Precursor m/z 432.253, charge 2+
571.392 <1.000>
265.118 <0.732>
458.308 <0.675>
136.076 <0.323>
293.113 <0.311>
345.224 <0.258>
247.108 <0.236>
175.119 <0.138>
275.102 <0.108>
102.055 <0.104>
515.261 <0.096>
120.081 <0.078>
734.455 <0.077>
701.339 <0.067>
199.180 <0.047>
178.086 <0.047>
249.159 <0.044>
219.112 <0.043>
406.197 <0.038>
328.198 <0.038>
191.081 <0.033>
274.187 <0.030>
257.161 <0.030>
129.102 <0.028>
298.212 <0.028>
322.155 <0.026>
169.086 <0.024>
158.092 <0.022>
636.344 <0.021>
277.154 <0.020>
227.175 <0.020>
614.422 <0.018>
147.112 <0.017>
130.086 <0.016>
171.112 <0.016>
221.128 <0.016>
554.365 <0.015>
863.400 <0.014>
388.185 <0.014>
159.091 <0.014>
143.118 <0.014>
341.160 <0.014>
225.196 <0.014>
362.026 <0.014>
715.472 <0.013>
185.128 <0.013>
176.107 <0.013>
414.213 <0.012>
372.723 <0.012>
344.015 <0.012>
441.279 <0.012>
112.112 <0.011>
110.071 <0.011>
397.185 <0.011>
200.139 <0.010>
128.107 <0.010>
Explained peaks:
y1 +R: 175.12
y2 +V: 274.19
y3 +A: 345.22
y4 +I: 458.31
y5 +L: 571.39
y6 +Y: 734.46
b2 +[+42.0106]-SY: 293.11
b3 +L: 406.20
y1-NH3: 158.09
y2-NH3: 257.16
y3-NH3: 328.20
y4-NH3: 441.28
y5-NH3: 554.37
b2-H2O: 275.10
b3-H2O: 388.19
a1: 102.06
a2: 265.12
internal AV-CO: 143.12
internal AV: 171.11
internal IA: 185.13
internal LI-CO: 199.18
internal LI: 227.18
internal YL-CO: 249.16
internal YL: 277.15
internal LIA: 298.21
immonium Y: 136.08
Top hit: [+42.0106]-SYLIAVR
Estimated probability: 0.85
Formula: C40H66N10O11
Explained intensity: 81%
Measured neutral mass: 862.491 Da
Order taken from the database: none

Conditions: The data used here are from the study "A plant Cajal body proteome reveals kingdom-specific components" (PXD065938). Source species: Nicotiana benthamiana. Experimental condition: material: leaf nuclear fractions and isolated Cajal bodies; extract: fluorescence-activated sorted nuclei and particles, crosslink reversed; method: label-free, Orbitrap Exploris 480, top20 HCD; pooled peak list. The digest was prepared with trypsin. Peaks come from MaxQuant's processed lists, in which most multiply charged fragments are given as 1+.